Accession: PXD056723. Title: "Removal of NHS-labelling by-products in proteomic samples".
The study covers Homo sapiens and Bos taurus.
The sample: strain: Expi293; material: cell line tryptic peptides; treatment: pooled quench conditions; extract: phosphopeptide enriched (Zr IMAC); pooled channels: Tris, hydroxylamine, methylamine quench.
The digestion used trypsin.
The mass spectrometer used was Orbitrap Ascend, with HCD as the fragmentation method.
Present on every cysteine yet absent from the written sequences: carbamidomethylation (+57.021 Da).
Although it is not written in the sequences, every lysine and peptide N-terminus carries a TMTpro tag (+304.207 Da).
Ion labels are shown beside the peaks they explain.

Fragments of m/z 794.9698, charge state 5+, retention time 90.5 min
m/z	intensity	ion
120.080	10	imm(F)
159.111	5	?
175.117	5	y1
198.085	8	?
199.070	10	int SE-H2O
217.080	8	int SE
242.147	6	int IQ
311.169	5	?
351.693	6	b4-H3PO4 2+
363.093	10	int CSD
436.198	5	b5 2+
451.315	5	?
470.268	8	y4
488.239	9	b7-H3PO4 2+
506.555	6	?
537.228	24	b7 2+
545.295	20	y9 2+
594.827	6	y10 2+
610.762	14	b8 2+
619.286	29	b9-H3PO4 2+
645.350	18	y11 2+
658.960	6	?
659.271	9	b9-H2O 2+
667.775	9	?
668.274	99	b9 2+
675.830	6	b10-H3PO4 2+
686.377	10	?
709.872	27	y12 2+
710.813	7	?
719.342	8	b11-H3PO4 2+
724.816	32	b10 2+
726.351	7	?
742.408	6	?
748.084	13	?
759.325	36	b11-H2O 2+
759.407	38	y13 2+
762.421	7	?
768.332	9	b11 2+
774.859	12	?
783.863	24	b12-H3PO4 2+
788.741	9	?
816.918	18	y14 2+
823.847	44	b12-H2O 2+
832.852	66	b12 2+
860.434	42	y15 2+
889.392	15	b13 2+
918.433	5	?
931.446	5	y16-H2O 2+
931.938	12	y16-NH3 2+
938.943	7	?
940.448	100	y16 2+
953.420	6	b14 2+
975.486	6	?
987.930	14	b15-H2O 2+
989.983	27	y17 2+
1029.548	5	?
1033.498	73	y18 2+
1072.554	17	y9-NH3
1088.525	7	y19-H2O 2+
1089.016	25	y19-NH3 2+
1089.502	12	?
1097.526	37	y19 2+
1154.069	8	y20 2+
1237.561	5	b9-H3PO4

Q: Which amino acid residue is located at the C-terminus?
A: R = arginine.

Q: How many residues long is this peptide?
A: The peptide has 32 residues.

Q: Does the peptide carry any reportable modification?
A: Yes, this peptide carries phosphorylation on S3.

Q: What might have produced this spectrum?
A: RGS[+79.9663]DASDFDISEIQSVCSDVETVPQTHRPTPR [98%]

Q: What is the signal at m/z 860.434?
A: At m/z 860.434 the ion is y15 2+, which denotes the last 15 residues (SDVETVPQTHRPTPR), charge 2+.

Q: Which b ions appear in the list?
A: b5, b7, b8, b9, b10, b11, b12, b13 and b14.